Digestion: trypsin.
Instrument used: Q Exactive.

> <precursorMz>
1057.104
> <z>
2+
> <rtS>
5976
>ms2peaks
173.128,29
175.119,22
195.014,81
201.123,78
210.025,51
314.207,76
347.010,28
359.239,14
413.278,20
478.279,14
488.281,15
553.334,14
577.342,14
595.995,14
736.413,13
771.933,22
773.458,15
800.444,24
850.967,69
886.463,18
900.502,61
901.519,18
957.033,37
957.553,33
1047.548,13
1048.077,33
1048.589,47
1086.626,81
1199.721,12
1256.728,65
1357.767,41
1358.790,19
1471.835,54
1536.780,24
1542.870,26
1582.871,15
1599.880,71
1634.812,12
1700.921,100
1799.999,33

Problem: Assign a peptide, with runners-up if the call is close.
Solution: TVIVTGANTGIGKQTALELAR 99%

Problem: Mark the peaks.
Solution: 173.128 a2 | 175.119 y1 | 201.123 b2 | 314.207 b3 | 359.239 y3 | 413.278 b4 | 488.281 y4 | 553.334 b6-H2O | 736.413 y14 2+ | 771.933 y15 2+ | 773.458 y7 | 800.444 y16 2+ | 850.967 y17 2+ | 900.502 y18 2+ | 901.519 y8 | 957.033 y19 2+ | 1048.077 parent-H2O 2+ | 1048.589 parent-NH3 2+ | 1086.626 y10 | 1199.721 y11 | 1256.728 y12 | 1357.767 y13 | 1471.835 y14 | 1542.870 y15 | 1582.871 y16-NH3 | 1599.880 y16 | 1700.921 y17 | 1799.999 y18

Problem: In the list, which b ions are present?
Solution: b2, b3 and b4.

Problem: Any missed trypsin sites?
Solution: No cut occurred after K13, so the count is 1.

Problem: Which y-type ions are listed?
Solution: y1, y3, y4, y7, y8, y10, y11, y12, y13, y14, y15, y16, y17, y18 and y19.

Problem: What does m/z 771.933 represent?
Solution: The peak at m/z 771.933 is y15 2+: the last 15 residues (ANTGIGKQTALELAR), charge 2+.